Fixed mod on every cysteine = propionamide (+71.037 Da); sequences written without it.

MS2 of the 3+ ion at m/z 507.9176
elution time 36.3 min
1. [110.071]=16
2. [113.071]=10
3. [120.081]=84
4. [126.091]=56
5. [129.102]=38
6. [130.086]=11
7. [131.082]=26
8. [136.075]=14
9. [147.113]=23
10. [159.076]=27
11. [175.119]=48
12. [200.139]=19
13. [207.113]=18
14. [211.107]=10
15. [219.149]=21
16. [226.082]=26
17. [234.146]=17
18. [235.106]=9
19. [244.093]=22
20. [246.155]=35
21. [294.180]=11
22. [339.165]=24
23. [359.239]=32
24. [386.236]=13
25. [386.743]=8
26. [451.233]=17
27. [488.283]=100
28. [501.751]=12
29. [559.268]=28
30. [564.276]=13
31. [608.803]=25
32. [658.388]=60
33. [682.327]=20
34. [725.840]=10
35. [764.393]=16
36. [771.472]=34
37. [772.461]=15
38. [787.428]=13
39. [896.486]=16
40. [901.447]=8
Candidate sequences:
#1 ASFVDTHTVCGVSK (99%)
PTMs: only the fixed ones
Explained intensity: 39%
Bonds covered: 10 of 13
From protein: Thioredoxin reductase 2, mitochondrial (TXNRD2, Q9N2I8)
Taxon: Bos taurus
Neutral mass: 1520.731 Da
Residues whose order the peaks leave open: T8-V9, C10-V12
Fragment assignments:
1. [110.071]=16 [imm(H)]
2. [113.071]=10 [?]
3. [120.081]=84 [imm(F)]
4. [126.091]=56 [?]
5. [129.102]=38 [y1-H2O]
6. [130.086]=11 [y1-NH3]
7. [131.082]=26 [a2]
8. [136.075]=14 [?]
9. [147.113]=23 [y1]
10. [159.076]=27 [b2]
11. [175.119]=48 [?]
12. [200.139]=19 [?]
13. [207.113]=18 [?]
14. [211.107]=10 [?]
15. [219.149]=21 [?]
16. [226.082]=26 [?]
17. [234.146]=17 [y2]
18. [235.106]=9 [?]
19. [244.093]=22 [?]
20. [246.155]=35 [?]
21. [294.180]=11 [?]
22. [339.165]=24 [?]
23. [359.239]=32 [?]
24. [386.236]=13 [?]
25. [386.743]=8 [?]
26. [451.233]=17 [y8++]
27. [488.283]=100 [?]
28. [501.751]=12 [y9++]
29. [559.268]=28 [y10++]
30. [564.276]=13 [y5]
31. [608.803]=25 [y11++]
32. [658.388]=60 [?]
33. [682.327]=20 [y12++]
34. [725.840]=10 [y13++]
35. [764.393]=16 [y7]
36. [771.472]=34 [?]
37. [772.461]=15 [?]
38. [787.428]=13 [?]
39. [896.486]=16 [?]
40. [901.447]=8 [y8]

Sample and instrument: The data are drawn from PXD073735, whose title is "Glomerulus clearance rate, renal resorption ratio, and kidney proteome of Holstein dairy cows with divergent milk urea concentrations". The sample was taken from Bos taurus. The sample: strain: German Holstein; material: kidney cortex and medulla; medium: total mixed ration, 15% crude protein. Digestion of the proteins employed trypsin. Measurements were performed with Q Exactive HF as the instrument.